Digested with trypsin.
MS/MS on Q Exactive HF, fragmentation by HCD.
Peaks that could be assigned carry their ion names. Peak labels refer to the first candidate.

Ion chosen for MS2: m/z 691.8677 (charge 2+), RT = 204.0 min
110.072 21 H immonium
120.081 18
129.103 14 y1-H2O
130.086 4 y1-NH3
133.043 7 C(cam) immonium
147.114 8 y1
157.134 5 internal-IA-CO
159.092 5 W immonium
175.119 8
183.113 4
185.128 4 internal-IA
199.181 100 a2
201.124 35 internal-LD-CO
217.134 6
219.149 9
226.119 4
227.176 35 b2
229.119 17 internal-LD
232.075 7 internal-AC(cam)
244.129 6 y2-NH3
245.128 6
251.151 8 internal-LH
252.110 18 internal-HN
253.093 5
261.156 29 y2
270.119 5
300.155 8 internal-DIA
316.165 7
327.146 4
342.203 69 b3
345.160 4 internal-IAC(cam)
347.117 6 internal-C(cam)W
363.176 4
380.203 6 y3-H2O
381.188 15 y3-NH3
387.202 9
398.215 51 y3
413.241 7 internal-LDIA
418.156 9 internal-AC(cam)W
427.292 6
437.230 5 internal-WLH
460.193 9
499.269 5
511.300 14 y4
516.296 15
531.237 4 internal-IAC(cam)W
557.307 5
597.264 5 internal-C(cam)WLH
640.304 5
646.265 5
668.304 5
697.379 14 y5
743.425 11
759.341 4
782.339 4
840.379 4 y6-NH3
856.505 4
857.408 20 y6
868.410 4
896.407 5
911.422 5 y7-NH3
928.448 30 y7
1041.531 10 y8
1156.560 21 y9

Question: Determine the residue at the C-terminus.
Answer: Lysine (K)

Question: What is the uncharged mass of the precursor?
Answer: Evaluating 2 × (m/z − 1.00728) gives 1381.721 Da.

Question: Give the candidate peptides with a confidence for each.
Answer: LLDIAC(cam)WLHNK (0.99)

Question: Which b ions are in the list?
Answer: b2 and b3.

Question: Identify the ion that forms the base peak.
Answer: m/z 199.181 is assigned as a2, that is, the first 2 residues (LL), charge 1+, minus CO.

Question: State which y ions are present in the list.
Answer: y1, y2, y3, y4, y5, y6, y7, y8 and y9.

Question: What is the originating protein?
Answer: Cathepsin D (A0ABI7W2Q0), residues 112 to 122; it is shared, with other genes numbering 3.